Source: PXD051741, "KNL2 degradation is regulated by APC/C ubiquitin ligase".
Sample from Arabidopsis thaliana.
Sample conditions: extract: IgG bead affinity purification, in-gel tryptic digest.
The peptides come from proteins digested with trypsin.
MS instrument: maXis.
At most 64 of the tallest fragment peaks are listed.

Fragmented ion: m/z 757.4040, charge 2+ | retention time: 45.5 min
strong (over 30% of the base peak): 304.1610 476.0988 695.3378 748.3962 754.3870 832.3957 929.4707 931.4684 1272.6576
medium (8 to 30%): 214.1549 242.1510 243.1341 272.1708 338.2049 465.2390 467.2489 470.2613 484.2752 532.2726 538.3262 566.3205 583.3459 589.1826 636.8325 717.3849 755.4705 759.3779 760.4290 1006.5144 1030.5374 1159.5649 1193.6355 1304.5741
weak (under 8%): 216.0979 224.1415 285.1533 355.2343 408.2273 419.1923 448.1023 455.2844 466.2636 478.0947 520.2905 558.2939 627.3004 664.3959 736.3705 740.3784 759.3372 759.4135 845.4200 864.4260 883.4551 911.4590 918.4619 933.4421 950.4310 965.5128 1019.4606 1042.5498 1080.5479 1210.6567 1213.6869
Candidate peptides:
  QIIEVVHYLDER - 99%
Molecular formula: C68H108N18O21 | Calculated monoisotopic mass: 1512.7936 Da | Precursor error: -0.1 ppm | Explained intensity: 51% | Observed mass: 1512.793 Da
Peak identities: 832.3957: y6+, 748.3962: parent-H2O++, 304.1610: y2+, 1272.6576: y10+, 931.4684: y7+, 695.3378: y5+, 467.2489: b4-NH3+, 338.2049: b3-NH3+, 532.2726: y4+, 1030.5374: y8+, 484.2752: b4+, 1159.5649: y9+, 243.1341: int. IE, 1193.6355: b10-NH3+, 636.8325: y10++, 583.3459: b5+, 242.1510: b2+, 214.1549: a2+, 566.3205: b5-NH3+, 419.1923: y3+, 224.1415: b2-H2O+, 664.3959: b6-H2O+, 355.2343: b3+, 965.5128: b8-NH3+, 1210.6567: b10+, 466.2636: b4-H2O+, 455.2844: int. IIEV